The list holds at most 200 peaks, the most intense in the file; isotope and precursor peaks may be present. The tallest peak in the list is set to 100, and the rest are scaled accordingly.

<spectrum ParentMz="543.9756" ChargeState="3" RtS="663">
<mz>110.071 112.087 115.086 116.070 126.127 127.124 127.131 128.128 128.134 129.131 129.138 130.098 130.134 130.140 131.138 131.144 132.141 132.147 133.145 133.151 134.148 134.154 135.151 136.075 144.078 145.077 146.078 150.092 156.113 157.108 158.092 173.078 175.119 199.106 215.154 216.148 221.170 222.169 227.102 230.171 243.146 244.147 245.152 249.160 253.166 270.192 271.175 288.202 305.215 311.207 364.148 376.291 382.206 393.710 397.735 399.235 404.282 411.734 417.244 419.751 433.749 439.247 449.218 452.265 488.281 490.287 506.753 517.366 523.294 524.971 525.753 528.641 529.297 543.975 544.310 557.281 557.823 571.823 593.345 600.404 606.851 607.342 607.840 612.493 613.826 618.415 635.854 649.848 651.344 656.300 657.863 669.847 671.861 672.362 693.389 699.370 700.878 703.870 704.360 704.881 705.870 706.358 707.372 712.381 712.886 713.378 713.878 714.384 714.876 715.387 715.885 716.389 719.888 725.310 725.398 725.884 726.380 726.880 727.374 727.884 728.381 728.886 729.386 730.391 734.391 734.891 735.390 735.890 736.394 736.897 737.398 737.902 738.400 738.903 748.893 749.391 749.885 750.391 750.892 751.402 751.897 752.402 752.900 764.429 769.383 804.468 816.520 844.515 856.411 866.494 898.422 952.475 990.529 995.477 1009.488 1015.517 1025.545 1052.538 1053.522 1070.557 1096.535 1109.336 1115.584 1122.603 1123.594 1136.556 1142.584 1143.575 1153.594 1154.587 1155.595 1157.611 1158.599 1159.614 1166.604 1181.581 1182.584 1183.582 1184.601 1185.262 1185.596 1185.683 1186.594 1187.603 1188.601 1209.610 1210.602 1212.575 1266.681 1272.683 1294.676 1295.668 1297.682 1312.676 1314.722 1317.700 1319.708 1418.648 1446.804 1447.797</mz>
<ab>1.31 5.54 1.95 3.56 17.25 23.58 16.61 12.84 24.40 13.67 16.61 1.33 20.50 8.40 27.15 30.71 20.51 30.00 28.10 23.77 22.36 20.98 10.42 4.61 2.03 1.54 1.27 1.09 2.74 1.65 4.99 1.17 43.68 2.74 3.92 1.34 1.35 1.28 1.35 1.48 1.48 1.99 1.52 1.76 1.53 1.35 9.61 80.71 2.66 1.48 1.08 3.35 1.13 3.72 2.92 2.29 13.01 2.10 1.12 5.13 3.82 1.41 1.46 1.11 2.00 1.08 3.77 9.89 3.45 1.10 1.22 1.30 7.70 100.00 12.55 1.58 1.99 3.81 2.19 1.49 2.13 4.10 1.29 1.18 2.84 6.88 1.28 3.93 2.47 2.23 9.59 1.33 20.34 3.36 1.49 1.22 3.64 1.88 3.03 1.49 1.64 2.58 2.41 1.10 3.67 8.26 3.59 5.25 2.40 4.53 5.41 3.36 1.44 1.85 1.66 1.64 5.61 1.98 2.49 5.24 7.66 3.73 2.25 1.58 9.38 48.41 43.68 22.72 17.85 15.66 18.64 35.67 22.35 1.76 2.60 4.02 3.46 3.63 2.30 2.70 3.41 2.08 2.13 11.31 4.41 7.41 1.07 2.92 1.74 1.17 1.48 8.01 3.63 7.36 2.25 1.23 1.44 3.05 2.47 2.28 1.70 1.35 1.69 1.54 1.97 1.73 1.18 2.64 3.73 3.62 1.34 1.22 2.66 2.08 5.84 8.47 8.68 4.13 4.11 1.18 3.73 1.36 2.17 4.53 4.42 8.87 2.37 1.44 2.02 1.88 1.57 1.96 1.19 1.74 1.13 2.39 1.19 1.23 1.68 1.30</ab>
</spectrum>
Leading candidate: [TMTpro]-VLTPELYAELR + a sodium ion in place of a proton (+21.982 Da) (site open) (fairly high)
Protein: Creatine kinase B-type (CKB, P12277)
Species: Homo sapiens
Precursor neutral mass: 1628.905 Da
Interpreted peaks: 112.09 -> Imm-R-17 | 126.13 -> reporter | 127.12 -> reporter | 127.13 -> reporter | 128.13 -> reporter | 128.13 -> reporter | 129.13 -> reporter | 129.14 -> reporter | 130.13 -> reporter | 130.14 -> reporter | 131.14 -> reporter | 131.14 -> reporter | 132.14 -> reporter | 132.15 -> reporter | 133.15 -> reporter | 133.15 -> reporter | 134.15 -> reporter | 134.15 -> reporter | 135.15 -> reporter | 136.08 -> Imm-Y | 157.11 -> y1-18 | 158.09 -> y1-17 | 175.12 -> y1 | 270.19 -> y2-18 | 271.18 -> y2-17 | 288.20 -> y2 | 305.22 -> intact tag | 364.15 -> internal-YAE | 376.29 -> a1 | 399.24 -> y3-18 | 404.28 -> b1 | 417.24 -> y3 | 488.28 -> y4 | 506.75 -> y8^2 | 517.37 -> b2 | 543.98 -> precursor^3 | 544.31 -> precursor^3 M+1 | 557.28 -> y9^2 | 600.40 -> b3-18 | 613.83 -> y10^2 | 618.42 -> b3 | 651.34 -> y5 | 725.31 -> internal-PE[Cation:Na]LYAE | 764.43 -> y6 | 866.49 -> b5 | 898.42 -> y7-17 | 995.48 -> y8-17 | 1096.54 -> y9-17 | 1209.61 -> y10-17

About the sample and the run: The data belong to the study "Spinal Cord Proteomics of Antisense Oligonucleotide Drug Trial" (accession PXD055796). Organism: Homo sapiens. Sample details: run type: fraction series; material: spinal cord tissue; extract: high-pH reversed-phase peptide fraction; fraction: 86. Cleaved with trypsin. The spectra come from Orbitrap Astral, and fragmentation was by HCD.